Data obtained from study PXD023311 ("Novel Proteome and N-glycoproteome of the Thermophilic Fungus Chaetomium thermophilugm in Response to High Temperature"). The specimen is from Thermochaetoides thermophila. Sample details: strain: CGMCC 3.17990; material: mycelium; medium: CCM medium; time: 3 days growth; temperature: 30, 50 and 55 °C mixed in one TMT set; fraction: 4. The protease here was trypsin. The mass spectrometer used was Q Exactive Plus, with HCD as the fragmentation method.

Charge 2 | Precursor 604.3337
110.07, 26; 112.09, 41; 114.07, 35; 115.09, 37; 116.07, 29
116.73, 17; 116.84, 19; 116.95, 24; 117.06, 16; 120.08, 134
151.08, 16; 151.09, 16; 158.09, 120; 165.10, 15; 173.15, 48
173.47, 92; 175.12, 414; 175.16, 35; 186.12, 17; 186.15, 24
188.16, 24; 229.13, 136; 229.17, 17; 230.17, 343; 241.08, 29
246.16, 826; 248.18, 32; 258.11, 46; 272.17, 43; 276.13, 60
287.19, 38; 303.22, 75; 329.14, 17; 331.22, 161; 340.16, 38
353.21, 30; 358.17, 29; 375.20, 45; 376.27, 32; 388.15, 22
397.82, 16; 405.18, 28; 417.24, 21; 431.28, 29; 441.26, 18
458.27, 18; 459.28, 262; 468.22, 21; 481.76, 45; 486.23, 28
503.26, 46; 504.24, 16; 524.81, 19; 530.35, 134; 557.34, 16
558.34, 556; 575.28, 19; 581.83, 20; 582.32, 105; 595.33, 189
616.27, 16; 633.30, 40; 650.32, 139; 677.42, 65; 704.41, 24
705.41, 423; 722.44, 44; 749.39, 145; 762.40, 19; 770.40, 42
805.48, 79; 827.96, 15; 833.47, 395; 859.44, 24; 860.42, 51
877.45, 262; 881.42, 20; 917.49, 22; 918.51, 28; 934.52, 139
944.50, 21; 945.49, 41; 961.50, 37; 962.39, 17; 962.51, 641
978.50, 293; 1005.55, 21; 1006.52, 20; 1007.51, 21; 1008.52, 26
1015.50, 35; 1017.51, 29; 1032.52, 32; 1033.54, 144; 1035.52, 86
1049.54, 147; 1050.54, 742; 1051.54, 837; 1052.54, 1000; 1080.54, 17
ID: (+229.16)-TQVFQEAR
Est. probability: 0.99
Lower-ranked matches: none found
Molecular formula: C50[13C]4H87N14[15N]O16; Mass error: -2.6 ppm; Bond coverage: 7 of 7; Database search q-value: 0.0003; Organism: Chaetomium thermophilum; Measured neutral mass: 1206.653 Da
Peak annotations:
246.16 → y2+
962.51 → b6+
558.34 → b3+
705.41 → b4+
175.12 → y1+
833.47 → b5+
230.17 → whole tag
877.45 → y7+
459.28 → b2+
595.33 → p-H2O++
331.22 → b1+
749.39 → y6+
1033.54 → b7+
650.32 → y5+
934.52 → a6+
229.13 → y2-NH3+
530.35 → a3+
120.08 → imm. F
158.09 → y1-NH3+
805.48 → a5+
303.22 → a1+
677.42 → a4+
276.13 → int. FQ
860.42 → y7-NH3+
258.11 → int. QE
503.26 → y4+
375.20 → y3+
945.49 → b6-NH3+
112.09 → imm. R-NH3
633.30 → y5-NH3+
431.28 → a2+
358.17 → y3-NH3+
486.23 → y4-NH3+
405.18 → int. FQE
859.44 → y7-H2O+
944.50 → b6-H2O+
441.26 → b2-H2O+
329.14 → int. QEA
504.24 → int. VFQE